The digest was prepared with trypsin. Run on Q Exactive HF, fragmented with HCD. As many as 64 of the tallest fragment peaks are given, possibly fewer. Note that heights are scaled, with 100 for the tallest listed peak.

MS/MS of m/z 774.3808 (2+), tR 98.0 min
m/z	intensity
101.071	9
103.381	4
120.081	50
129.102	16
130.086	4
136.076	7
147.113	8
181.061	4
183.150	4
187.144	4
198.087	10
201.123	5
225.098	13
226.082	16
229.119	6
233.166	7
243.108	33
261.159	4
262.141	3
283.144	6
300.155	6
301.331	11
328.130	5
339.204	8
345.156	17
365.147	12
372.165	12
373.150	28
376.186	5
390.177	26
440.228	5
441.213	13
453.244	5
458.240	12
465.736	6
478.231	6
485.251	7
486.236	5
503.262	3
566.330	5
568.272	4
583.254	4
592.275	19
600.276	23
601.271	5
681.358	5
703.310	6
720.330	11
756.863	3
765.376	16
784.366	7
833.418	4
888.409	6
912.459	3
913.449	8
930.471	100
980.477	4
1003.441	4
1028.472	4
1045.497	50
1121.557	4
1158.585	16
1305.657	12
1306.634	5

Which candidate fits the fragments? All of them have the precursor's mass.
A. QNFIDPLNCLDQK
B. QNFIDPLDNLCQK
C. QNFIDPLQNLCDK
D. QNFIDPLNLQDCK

Which one? C, QNFIDPLQNLCDK. b and y ions with a match: 11 for A, 11 for B, 15 for C and 12 for D.

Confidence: high
Interpreted peaks: y1 147.113; y2 262.141; y3 365.147; y4 478.231; y5 592.275; y6 720.330; y7 833.418; y8 930.471; y8++ 465.736; y9 1045.497; y10 1158.585; y11 1305.657; b2 243.108; b3 390.177; b4 503.262; y1-H2O 129.102; y1-NH3 130.086; y6-NH3 703.310; y8-H2O 912.459; y8-NH3 913.449; y9-NH3 1028.472; b2-H2O 225.098; b2-NH3 226.082; b3-H2O 372.165; b3-NH3 373.150; b4-H2O 485.251; b4-NH3 486.236; b5-H2O 600.276; a1 101.071; precursor-H2O++ 765.376; internal ID-CO 201.123; internal ID 229.119; internal FI-CO 233.166; internal FI 261.159; internal PLQ 339.204; internal FID 376.186; internal PLQN 453.244; internal PLQNL 566.330; Imm-F 120.081